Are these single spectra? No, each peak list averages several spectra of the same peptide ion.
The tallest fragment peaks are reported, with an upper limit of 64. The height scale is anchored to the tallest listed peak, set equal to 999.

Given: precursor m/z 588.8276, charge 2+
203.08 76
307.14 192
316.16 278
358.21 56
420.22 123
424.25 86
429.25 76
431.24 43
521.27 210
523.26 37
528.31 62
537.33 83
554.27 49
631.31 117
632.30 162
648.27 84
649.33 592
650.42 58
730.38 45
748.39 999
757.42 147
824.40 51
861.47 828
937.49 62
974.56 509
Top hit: AMLLVQTIC(cam)K - 0.99
Modified residues: carbamidomethylation on C9
Calculated monoisotopic mass: 1175.6406 Da
Intensity explained: 90%
Bonds covered: 7 of 9
Residues whose order the peaks leave open: A1-M2, C9-K10
Annotated peaks:
748.39 → y(6)
861.47 → y(7)
649.33 → y(5)
974.56 → y(8)
316.16 → b(3)
521.27 → y(4)
307.14 → y(2)
632.30 → y(5)-NH3
757.42 → b(7)
420.22 → y(3)
631.31 → y(5)-H2O
429.25 → b(4)
203.08 → b(2)
528.31 → b(5)
358.21 → MLL internal
730.38 → y(6)-H2O
431.24 → y(7)++

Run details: The origin of the sample is Zea mays. Fragmentation technique: CID.